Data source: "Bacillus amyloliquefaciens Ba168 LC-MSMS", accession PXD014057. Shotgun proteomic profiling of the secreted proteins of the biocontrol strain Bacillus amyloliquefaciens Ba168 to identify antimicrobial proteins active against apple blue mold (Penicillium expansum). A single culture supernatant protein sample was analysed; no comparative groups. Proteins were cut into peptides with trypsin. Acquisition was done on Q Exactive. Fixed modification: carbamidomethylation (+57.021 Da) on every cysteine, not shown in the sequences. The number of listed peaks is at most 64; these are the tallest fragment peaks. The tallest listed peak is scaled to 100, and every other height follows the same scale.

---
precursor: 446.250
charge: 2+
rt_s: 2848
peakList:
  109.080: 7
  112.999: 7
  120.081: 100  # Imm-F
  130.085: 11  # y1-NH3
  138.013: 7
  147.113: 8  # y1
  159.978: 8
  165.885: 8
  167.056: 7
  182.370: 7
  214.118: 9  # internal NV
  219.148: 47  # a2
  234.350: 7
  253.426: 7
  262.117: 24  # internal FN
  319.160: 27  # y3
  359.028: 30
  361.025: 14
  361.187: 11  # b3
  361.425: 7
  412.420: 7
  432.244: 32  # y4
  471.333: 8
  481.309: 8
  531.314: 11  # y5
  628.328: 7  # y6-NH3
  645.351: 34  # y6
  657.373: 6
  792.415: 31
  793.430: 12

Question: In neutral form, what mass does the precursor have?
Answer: In daltons, 890.485, from (m/z − 1.00728) × 2.

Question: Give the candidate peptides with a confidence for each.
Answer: VFNVLGDK
Estimated confidence: confident, 99%

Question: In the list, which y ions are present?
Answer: y1, y3, y4, y5 and y6.

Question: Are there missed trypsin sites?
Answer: Zero.

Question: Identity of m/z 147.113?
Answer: m/z 147.113 is assigned as y1, that is, the last residue (K), charge 1+.

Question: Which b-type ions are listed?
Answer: b3.